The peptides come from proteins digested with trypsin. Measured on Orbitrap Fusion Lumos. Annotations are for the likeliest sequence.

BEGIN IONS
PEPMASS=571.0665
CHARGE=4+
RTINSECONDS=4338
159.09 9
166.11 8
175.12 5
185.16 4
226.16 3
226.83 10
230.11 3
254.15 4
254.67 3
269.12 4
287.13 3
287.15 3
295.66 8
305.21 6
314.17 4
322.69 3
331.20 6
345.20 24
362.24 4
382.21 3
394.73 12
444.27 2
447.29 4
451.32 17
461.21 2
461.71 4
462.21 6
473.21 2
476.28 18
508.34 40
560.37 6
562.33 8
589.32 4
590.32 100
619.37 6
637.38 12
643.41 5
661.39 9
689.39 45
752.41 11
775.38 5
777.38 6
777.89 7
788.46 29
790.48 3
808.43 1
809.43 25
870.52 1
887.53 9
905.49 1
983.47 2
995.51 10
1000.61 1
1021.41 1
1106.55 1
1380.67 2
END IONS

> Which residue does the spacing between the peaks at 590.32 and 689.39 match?
The match is valine (V): gap 99.07, residue mass 99.07.

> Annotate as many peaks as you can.
451.32 (y1+ +K[TMTpro]), 226.16 (y1++), 508.34 (y2+ +G), 254.67 (y2++), 637.38 (y3+ +E), 752.41 (y4+ +D), 809.43 (y5+ +G), 995.51 (y6+ +W), 362.24 (b1+ +[TMTpro]-G), 476.28 (b2+ +N), 590.32 (b3+ +N), 689.39 (b4+ +V), 788.46 (b5+ +V), 887.53 (b6+ +V), 1000.61 (b7+ +L), 619.37 (y3-H2O+), 1106.55 (y7-NH3+), 562.33 (a3+), 661.39 (a4+), 230.11 (int(TQ)), 269.12 (int(GTQ-H2O)), 287.13 (int(GTQ)), 473.21 (int(GTQW)), 159.09 (immonium W), 305.21 (intact tag)

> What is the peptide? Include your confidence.
[TMTpro]-GNNVVVLGTQWGDEGK[TMTpro] (almost certain)